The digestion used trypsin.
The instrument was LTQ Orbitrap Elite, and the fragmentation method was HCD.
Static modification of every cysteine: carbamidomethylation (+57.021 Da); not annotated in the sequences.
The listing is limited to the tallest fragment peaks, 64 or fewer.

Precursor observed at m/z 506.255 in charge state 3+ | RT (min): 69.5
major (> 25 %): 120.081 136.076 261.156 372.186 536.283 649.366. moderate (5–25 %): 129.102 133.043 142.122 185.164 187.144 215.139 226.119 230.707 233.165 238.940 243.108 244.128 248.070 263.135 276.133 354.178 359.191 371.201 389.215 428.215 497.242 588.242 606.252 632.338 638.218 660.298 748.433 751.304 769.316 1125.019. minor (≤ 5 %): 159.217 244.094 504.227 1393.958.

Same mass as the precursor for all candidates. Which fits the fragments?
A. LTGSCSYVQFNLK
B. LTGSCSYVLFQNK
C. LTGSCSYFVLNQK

B, namely LTGSCSYVLFQNK. Count the b and y ions that match: 7 for A, 9 for B and 6 for C.

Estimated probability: 0.99
Fragment annotation:
| m/z | ion |
|---|---|
| 120.081 | F immonium |
| 129.102 | y1-H2O |
| 133.043 | C(cam) immonium |
| 136.076 | Y immonium |
| 187.144 | a2 |
| 215.139 | b2 |
| 243.108 | internal QN |
| 244.128 | y2-NH3 |
| 248.070 | internal SC |
| 261.156 | y2 |
| 276.133 | internal FQ |
| 359.191 | b4 |
| 371.201 | y3-H2O |
| 372.186 | y3-NH3 |
| 389.215 | y3 |
| 536.283 | y4 |
| 588.242 | b6-H2O |
| 606.252 | b6 |
| 632.338 | y5-NH3 |
| 649.366 | y5 |
| 748.433 | y6 |
| 751.304 | b7-H2O |
| 769.316 | b7 |